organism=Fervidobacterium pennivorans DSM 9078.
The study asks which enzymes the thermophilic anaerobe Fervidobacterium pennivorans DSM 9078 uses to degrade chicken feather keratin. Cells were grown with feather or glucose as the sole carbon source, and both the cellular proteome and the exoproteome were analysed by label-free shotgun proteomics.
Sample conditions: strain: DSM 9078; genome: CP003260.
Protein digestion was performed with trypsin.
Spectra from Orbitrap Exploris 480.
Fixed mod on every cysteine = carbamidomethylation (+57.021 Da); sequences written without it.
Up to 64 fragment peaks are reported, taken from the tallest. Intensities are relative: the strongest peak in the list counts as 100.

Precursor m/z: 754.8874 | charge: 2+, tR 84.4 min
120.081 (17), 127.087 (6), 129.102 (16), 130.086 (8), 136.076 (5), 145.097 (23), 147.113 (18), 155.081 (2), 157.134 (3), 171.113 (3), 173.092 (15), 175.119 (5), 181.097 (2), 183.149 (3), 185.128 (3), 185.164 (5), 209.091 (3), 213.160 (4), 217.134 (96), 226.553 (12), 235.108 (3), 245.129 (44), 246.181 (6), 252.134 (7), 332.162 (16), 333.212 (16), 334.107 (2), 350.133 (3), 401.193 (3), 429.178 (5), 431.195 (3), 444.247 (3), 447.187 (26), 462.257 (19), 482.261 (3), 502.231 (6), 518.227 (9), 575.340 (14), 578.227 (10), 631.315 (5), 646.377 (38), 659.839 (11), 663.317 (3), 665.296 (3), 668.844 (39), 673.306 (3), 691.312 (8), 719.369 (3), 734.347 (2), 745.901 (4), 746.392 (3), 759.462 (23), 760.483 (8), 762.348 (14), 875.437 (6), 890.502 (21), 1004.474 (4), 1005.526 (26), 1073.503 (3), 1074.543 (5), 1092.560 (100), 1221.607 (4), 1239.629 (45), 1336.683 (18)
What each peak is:
  147.11 y1
  246.18 y2
  333.21 y3
  462.26 y4
  575.34 y5
  646.38 y6
  759.46 y7
  890.50 y8
  1005.53 y9
  1092.56 y10
  1239.63 y11
  1336.68 y12
  668.84 y12++
  719.37 y13++
  173.09 b2
  129.10 y1-H2O
  130.09 y1-NH3
  444.25 y4-H2O
  1074.54 y10-H2O
  659.84 y12-H2O++
  155.08 b2-H2O
  252.13 b3-H2O
  145.10 a2
  157.13 internal-IA-CO
  185.13 internal-IA
  217.13 internal-PF-CO
  235.11 internal-FS
  245.13 internal-PF
  332.16 internal-PFS
  334.11 internal-SDM
  350.13 internal-FSD
  431.20 internal-DMIA
  447.19 internal-PFSD
  578.23 internal-PFSDM
  691.31 internal-PFSDMI
  120.08 imm(F)
Hits:
1. ATPFSDMIAIESVK	likely
2. ATPFSDMLAIESVK	unlikely
The I/L forms fit the peaks equally well.